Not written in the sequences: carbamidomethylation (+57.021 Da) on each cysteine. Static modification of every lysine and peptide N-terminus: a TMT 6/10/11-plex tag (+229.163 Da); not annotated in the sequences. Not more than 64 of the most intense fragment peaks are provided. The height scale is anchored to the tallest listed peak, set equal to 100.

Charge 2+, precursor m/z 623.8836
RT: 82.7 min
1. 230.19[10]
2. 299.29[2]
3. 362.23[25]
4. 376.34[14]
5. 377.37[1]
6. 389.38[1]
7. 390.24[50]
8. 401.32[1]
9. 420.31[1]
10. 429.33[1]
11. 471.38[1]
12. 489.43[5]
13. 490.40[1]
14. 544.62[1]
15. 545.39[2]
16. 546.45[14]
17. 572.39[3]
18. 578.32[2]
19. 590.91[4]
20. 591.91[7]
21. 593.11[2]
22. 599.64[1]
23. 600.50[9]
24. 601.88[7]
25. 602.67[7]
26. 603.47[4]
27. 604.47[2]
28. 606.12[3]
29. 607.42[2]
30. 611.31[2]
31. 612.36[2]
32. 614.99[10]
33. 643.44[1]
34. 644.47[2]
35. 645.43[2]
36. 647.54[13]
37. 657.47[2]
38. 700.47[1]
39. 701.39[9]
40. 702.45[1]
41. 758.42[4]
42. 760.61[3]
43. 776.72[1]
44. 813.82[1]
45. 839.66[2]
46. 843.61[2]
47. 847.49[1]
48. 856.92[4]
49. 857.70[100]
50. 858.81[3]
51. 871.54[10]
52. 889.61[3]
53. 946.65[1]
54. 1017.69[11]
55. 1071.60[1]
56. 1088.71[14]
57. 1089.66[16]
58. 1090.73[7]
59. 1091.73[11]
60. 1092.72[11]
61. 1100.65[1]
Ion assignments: y1 +K = 376.34 | y2 +L = 489.43 | y3 +G = 546.45 | y4 +T = 647.54 | y5 +L = 760.61 | y6 +P = 857.70 | b1 +C = 390.24 | b3 +PL = 600.50 | b4 +T = 701.39 | b5 +G = 758.42 | b6 +L = 871.54 | y6-18 = 839.66 | a1 = 362.23 | a3 = 572.39 | prec-18^2 = 614.99 | y1 13C = 377.37 | y2 13C = 490.40 | b4 13C = 702.45 | y6 13C = 858.81
Putative IDs:
- CPLTGLK (secure, 99%)
Mods: only the fixed ones
Elemental formula: C50[13C]8H101N11[15N]2O14S
Cleavages seen: 6 of 6
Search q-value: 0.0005
From protein: Trafficking protein particle complex subunit 8 (TRAPPC8, Q9Y2L5)

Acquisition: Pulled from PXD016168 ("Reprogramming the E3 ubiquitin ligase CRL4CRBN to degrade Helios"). Source organism: Homo sapiens. Recorded for this sample: run type: fraction series; strain: Jurkat; material: cells; health: T-cell acute lymphoblastic leukemia cell line; time: 4 hours; tmt channels: vehicle (DMSO) x3, ALV1 1 µM, ALV2 1 µM; fraction: 13. Proteolytic enzyme: trypsin. MS2 spectra: CID, acquired on Orbitrap Fusion Lumos. Expect fragment mass errors of up to 0.5 m/z.